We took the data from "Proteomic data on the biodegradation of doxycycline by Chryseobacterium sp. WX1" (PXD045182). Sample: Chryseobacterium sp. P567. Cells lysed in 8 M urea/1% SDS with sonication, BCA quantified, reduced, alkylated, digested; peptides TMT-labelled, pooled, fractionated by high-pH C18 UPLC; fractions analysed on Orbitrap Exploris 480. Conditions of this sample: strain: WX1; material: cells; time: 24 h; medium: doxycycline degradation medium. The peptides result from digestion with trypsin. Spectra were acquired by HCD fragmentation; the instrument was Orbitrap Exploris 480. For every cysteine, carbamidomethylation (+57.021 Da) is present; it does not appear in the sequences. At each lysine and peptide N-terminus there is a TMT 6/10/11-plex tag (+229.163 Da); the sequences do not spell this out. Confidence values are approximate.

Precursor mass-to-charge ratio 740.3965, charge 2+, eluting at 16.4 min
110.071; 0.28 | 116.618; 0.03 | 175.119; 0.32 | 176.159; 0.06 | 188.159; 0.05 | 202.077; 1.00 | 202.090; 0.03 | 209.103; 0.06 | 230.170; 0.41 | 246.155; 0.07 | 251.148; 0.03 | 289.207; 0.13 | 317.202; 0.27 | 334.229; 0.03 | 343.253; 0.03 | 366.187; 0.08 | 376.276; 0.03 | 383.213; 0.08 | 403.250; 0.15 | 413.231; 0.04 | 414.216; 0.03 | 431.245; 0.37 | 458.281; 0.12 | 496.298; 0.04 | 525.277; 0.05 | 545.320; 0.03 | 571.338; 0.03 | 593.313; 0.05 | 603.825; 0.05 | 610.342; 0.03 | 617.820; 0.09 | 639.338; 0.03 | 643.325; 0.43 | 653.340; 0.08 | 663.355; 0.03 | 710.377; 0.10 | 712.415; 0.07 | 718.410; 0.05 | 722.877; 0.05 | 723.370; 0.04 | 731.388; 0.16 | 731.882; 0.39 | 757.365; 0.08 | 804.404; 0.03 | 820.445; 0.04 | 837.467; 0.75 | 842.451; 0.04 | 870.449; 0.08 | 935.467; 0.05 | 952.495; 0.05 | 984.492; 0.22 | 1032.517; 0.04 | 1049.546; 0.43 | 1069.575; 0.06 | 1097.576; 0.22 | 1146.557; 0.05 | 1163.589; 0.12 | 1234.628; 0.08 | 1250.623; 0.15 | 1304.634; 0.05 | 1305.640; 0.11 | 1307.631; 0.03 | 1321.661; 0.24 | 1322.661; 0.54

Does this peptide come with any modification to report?
No modification to report.

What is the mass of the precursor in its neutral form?
1478.778 Da, from (m/z − 1.00728) × 2.

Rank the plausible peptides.
1) SNPDGGINLHAR (secure, 99%)

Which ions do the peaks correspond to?
837.467 -> y(8), 643.325 -> b(4), 1049.546 -> y(10), 230.170 -> tag ion, 731.882 -> precursor-NH3²⁺, 431.245 -> b(2), 175.119 -> y(1), 110.071 -> H immonium, 317.202 -> b(1), 984.492 -> b(8), 1097.576 -> b(9), 731.388 -> precursor-H2O²⁺, 403.250 -> a(2), 289.207 -> a(1), 1163.589 -> y(11), 617.820 -> b(10)²⁺, 1234.628 -> b(10), 366.187 -> y(3)-NH3, 757.365 -> b(6), 870.449 -> b(7), 653.340 -> b(11)²⁺, 383.213 -> y(3), 246.155 -> y(2), 1069.575 -> a(9), 209.103 -> int(HA), 593.313 -> y(5)-NH3, 525.277 -> y(10)²⁺, 935.467 -> y(9)-NH3, 952.495 -> y(9), 1146.557 -> y(11)-NH3, 842.451 -> a(7), 496.298 -> y(4), 820.445 -> y(8)-NH3, 413.231 -> b(2)-H2O, 1032.517 -> y(10)-NH3, 610.342 -> y(5), 251.148 -> int(LH), 414.216 -> b(2)-NH3

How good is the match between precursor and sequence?
Theoretical m/z = 740.3969, thus error = -0.6 ppm.

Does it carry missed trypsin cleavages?
None present.

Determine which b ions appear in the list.
b1, b2, b4, b6, b7, b8, b9, b10 and b11.

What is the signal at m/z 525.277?
Peak m/z 525.277 -> y(10)²⁺: the last 10 residues (PDGGINLHAR), charge 2+.